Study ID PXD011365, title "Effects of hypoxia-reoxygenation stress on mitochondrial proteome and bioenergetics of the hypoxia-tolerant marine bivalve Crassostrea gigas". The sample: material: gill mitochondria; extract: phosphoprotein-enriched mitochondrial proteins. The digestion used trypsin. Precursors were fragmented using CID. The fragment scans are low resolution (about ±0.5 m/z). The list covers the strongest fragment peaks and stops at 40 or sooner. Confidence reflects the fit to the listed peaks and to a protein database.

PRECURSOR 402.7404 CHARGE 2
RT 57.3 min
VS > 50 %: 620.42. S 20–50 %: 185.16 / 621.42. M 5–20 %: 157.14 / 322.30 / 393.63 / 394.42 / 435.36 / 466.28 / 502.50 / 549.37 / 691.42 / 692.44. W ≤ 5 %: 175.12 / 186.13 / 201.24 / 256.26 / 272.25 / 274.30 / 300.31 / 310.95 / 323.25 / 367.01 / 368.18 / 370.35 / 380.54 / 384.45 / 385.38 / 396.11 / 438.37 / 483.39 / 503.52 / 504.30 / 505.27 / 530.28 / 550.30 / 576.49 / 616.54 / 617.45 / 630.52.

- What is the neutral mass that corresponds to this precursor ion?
  Multiplying (m/z − 1.00728) by 2 gives a neutral mass of 803.466 Da.

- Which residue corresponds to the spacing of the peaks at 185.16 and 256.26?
  For a gap of 71.10, the match is alanine (A), with residue mass 71.04.

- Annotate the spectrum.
  175.12 y1 +R, 322.30 y2 +F, 435.36 y3 +I, 549.37 y4 +N, 620.42 y5 +A, 691.42 y6 +A, 185.16 b2 +IA, 256.26 b3 +A, 370.35 b4 +N, 483.39 b5 +I, 466.28 b5-NH3, 157.14 y1-H2O or a2, 393.63 prec-H2O^2, 550.30 y4 iso1, 621.42 y5 iso1, 692.44 y6 iso1

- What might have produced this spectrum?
  1. IAANIFR, probability 99%

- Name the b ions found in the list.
  b2, b3, b4 and b5.